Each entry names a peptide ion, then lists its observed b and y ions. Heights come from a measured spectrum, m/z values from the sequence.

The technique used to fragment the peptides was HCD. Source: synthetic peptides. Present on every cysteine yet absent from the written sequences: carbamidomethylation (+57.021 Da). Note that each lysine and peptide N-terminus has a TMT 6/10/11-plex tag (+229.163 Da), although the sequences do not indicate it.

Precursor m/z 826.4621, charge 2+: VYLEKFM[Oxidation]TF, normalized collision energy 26
329.239	959	b1
492.302	450	b2
546.347	420	b5(2+)
605.386	450	b3
619.881	619	b6(2+)
693.399	839	b7(2+)
734.429	519	b4
743.923	999	b8(2+)
918.496	320	y5
1047.538	320	y6
1091.687	150	b5
1160.622	340	y7
1238.755	150	b6
1323.686	859	y8

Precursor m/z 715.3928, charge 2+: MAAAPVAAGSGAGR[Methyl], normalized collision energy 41
189.135	440	y1
361.211	659	b1
374.215	70	y4
432.248	769	b2
461.247	40	y5
503.285	999	b3
518.268	110	y6
574.322	789	b4
589.305	80	y7
660.342	130	y8
671.375	80	b5
759.411	60	y9
770.443	230	b6
841.480	130	b7
856.464	569	y10
912.517	40	b8
927.501	230	y11
998.538	170	y12
1069.575	260	y13
1113.592	30	b11

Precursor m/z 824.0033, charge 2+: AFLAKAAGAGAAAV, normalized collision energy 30
189.123	20	y2
301.207	90	b1
448.276	70	b2
516.278	20	y7
561.360	70	b3
566.368	160	b7(2+)
587.315	10	y8
594.879	100	b8(2+)
630.397	220	b9(2+)
632.397	40	b4
658.908	240	b10(2+)
694.427	659	b11(2+)
729.945	999	b12(2+)
765.464	889	b13(2+)
989.655	30	b5
1015.610	30	y10
1060.692	30	b6
1086.647	40	y11
1131.729	30	b7
1188.750	10	b8
1199.731	20	y12
1259.788	20	b9
1346.799	30	y13

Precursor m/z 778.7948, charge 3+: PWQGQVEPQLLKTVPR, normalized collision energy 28
175.119	80	y1
272.172	120	y2
371.240	40	y3
415.276	20	y5(2+)
471.819	30	y6(2+)
472.288	40	y4
513.302	60	b2
528.361	30	y7(2+)
640.916	999	y9(2+)
698.382	30	b4
705.438	70	y10(2+)
754.972	50	y11(2+)
826.441	110	b5
829.546	20	y5
847.512	90	y13(2+)
911.541	50	y14(2+)
925.509	40	b6
932.048	30	b12(2+)
942.630	20	y6
982.572	30	b13(2+)
1032.106	70	b14(2+)
1054.552	200	b7
1080.633	30	b15(2+)
1280.825	60	y9